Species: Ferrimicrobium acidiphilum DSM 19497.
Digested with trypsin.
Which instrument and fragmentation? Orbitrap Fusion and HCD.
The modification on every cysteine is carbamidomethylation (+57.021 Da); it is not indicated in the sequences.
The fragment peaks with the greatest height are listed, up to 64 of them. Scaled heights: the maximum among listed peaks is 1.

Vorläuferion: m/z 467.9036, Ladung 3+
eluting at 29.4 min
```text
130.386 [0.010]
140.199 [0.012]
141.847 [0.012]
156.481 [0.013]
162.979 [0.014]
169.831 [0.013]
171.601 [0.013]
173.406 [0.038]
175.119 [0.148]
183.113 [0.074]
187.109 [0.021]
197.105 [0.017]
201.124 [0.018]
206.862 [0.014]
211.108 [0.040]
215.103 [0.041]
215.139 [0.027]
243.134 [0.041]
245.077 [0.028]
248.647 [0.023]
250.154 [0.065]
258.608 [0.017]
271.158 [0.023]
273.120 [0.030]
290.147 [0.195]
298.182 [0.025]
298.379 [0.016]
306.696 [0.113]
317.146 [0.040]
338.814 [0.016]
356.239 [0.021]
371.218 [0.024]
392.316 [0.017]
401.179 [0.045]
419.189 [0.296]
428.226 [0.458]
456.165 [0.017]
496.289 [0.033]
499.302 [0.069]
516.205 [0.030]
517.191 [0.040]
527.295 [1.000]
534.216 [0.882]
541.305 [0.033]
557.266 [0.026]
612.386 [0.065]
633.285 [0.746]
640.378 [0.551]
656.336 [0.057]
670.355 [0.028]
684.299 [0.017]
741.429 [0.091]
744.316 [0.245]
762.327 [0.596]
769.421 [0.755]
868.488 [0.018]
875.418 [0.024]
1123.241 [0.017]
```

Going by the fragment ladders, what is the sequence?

The precursor ion at m/z 467.9036 carries charge 3+, so its neutral mass is 1400.689 Da.

y series, read from the C-terminus, beginning at water plus a proton (19.018):
y1 175.119: +156.101 = R
y2 290.147: +115.028 = D
y3 419.189: +129.042 = E
y4 534.216: +115.027 = D
y5 633.285: +99.069 = V
y6 762.327: +129.042 = E
y7 875.418: +113.091 = L/I
What is left from the last y ion to MH+: 526.28 = a gap, not read here

b ions read from the N-terminal end; the starting point is a proton (1.007):
b ion 428.226: +427.219 = a gap, not read here
b ion 527.295: +99.069 = V
b ion 640.378: +113.083 = L/I
b ion 769.421: +129.043 = E
b ion 868.488: +99.067 = V

What the steps support is [427.219]VLEVDEDR; they leave the rest open. Any L could be I.

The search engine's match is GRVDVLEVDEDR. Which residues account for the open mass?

GRVD accounts for the 427.219 gap (calc. 427.218).
The peptide's calculated mass is 1400.690 Da.

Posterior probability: 0.99
Fragment assignments: [(175.119, "y1"), (290.147, "y2"), (419.189, "y3"), (534.216, "y4"), (633.285, "y5"), (317.146, "y5^2"), (762.327, "y6"), (875.418, "y7"), (428.226, "b4"), (527.295, "b5"), (640.378, "b6"), (769.421, "b7"), (868.488, "b8"), (273.120, "y2-NH3"), (401.179, "y3-H2O"), (516.205, "y4-H2O"), (517.191, "y4-NH3"), (258.608, "y4-H2O^2"), (744.316, "y6-H2O"), (197.105, "b2-NH3"), (499.302, "a5"), (612.386, "a6"), (741.429, "a7"), (187.109, "VD-CO internal"), (215.103, "VD internal"), (215.139, "LE-CO internal"), (243.134, "LE internal"), (245.077, "DE internal")]